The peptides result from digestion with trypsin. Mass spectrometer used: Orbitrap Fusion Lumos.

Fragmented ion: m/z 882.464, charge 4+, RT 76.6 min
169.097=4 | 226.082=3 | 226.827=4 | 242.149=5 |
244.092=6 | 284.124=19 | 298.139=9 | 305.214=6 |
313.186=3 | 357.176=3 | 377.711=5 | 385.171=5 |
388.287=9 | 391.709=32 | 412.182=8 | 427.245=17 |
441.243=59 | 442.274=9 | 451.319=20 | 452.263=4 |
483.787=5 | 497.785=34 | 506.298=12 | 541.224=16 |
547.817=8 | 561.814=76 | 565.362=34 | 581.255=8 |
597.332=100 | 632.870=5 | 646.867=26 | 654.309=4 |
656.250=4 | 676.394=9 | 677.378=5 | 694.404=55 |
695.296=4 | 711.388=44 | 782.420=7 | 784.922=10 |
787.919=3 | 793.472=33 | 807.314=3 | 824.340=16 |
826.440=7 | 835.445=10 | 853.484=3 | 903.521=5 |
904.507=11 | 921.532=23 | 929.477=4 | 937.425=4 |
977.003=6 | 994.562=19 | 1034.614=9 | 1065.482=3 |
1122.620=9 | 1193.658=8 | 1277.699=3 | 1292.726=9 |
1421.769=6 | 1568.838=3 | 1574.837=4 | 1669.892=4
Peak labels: {"int. PA": 169.097, "int. EN-18": 226.082, "int. LQ": 242.149, "int. EN": 244.092, "int. GPE": 284.124, "int. PAE": 298.139, "intact tag": 305.214, "int. LQA": 313.186, "int. NEI": 357.176, "int. TPAD": 385.171, "b5^2": 391.709, "int. PAEN": 412.182, "b6^2": 441.243, "b1": 442.274, "y1": 451.319, "y5-18^2": 452.263, "b7^2": 497.785, "int. PAENE": 541.224, "b8^2": 561.814, "y2": 565.362, "int. PADPAE": 581.255, "b9^2": 597.332, "b10^2": 646.867, "int. PAENEI": 654.309, "y3-18": 676.394, "y3-17": 677.378, "y3": 694.404, "b11^2": 711.388, "b12^2": 784.922, "y11^2": 787.919, "y4": 793.472, "b13-18^2": 826.440, "b13^2": 835.445, "y5-18": 903.521, "y5-17": 904.507, "y5": 921.532, "y14^2": 929.477, "b16^2": 977.003, "b7": 994.562, "y6": 1034.614, "b8": 1122.620, "b9": 1193.658, "y8": 1277.699, "b10": 1292.726, "b11": 1421.769, "b12": 1568.838, "y11": 1574.837, "b13": 1669.892}
Putative peptide: [+304.2071]-HGGPEVLQAVEFTPADPAENEIQVENK[+304.2071]
Posterior probability: 0.99
Other possibilities: n/a
Molecular formula: C143[13C]14H246N36[15N]4O51; Calculated monoisotopic mass: 3525.8237 Da; Matched intensity: 88%; Bonds covered: 18 of 26; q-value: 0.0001; Observed mass: 3525.827 Da; Residues whose order the peaks leave open: G2-E5, P14-D16, P17-E19, N20-E21